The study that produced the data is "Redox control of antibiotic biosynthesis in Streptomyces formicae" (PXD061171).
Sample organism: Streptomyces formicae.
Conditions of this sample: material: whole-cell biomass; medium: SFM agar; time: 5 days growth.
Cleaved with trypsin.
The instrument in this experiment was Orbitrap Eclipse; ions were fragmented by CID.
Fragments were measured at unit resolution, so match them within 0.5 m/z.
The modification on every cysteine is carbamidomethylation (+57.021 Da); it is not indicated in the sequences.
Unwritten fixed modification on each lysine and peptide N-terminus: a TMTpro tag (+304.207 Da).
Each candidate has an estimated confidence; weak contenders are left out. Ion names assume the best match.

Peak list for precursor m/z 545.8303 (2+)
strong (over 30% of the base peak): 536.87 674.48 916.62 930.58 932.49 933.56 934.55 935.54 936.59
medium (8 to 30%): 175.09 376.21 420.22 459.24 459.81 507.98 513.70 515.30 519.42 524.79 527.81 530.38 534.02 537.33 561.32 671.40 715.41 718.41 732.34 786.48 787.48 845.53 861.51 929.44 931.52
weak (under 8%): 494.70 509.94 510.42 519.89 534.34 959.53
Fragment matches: b(6) = 916.62, prec-H2O^2 = 536.87, b(4) = 674.48, b(5) = 787.48, y(6) = 715.41, y(1) = 175.09, b(1) = 376.21, b(3) = 561.32, y(4) = 530.38
Candidate sequences:
1. AGQLLER, confident
Modified residues: only the fixed ones | Formula: C41[13C]7H84N12[15N]2O14 | Calculated monoisotopic mass: 1089.6467 Da | Share of listed intensity explained: 26% | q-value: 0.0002 | From protein: ABC-type polar-amino-acid transporter (KY5_5400c, A0A291QFT1) | Position in protein: 131-137 | Protein's organism: Streptomyces formicae | Order not fixed by the main ion series: G2-Q3